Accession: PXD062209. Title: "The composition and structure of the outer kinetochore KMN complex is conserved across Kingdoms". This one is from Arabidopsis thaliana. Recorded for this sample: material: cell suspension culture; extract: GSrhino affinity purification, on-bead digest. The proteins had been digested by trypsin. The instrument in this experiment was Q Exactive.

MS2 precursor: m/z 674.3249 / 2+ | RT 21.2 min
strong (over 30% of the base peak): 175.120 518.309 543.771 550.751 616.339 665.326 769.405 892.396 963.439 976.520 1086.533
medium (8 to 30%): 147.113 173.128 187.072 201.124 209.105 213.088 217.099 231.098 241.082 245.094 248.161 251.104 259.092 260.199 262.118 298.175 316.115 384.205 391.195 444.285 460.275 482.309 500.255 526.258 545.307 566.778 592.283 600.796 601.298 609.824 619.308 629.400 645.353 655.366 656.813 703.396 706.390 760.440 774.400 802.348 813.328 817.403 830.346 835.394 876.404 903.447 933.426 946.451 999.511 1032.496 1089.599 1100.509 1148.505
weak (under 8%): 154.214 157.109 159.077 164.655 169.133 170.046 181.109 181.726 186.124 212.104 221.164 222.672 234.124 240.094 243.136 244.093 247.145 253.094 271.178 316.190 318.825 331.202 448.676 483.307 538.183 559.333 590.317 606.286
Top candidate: FNSTENHPFVR, high, 99%
PTMs: none; Elemental formula: C60H86N18O18; Cleavages seen: 7 of 10; Order not fixed by the main ion series: T4-E5, P8-V10
Peaks accounted for:
y4	518.309
prec-H2O^2+	665.326
y9	1086.533
y9^2+	543.771
y6	769.405
y1	175.120
y5	655.366
b2	262.118
y8	999.511
y10-NH3^2+	592.283
y8^2+	500.255
y10^2+	600.796
b2-NH3	245.094
b7	830.346
b7-NH3	813.328
a7	802.348
a2	234.124
y1-H2O	157.109